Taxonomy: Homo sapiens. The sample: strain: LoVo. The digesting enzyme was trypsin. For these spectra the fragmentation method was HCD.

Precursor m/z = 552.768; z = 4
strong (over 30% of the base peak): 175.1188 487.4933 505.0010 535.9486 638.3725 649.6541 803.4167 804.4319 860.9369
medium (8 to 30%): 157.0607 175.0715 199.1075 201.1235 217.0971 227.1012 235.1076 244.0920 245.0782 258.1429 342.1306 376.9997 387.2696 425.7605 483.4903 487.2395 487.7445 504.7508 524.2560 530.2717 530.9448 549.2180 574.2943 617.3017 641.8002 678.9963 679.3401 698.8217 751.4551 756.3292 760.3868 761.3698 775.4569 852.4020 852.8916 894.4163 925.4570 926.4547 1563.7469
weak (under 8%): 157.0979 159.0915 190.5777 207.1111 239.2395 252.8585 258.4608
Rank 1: SSSPEDPERDEEVLNHVLR (prob. 0.99)
Modifications: none | Elemental formula: C91H146N28O36 | Calculated monoisotopic mass: 2207.0455 Da | Share of listed intensity explained: 58% | Bond coverage: 10 of 18 | Source protein: Epidermal growth factor receptor kinase substrate 8-like protein 3 (EPS8L3, Q8TE67) | Position in protein: 229-247 | Taxon: Homo sapiens
Peak identities: b2-H2O at 157.0607 | b2 at 175.0715 | y1 at 175.1188 | int. PE-CO at 199.1075 | int. PE at 227.1012 | b3-H2O at 244.0920 | int. ED at 245.0782 | int. PED at 342.1306 | y3 at 387.2696 | y7++ at 425.7605 | y16++++ at 487.4933 | y16++++ M+1 at 487.7445 | y13+++ at 535.9486 | y14+++ at 574.2943 | y15+++ at 617.3017 | y5 at 638.3725 | y16+++ at 649.6541 | y6 at 751.4551 | y13++ at 803.4167 | y14++ at 860.9369 | y15++ at 925.4570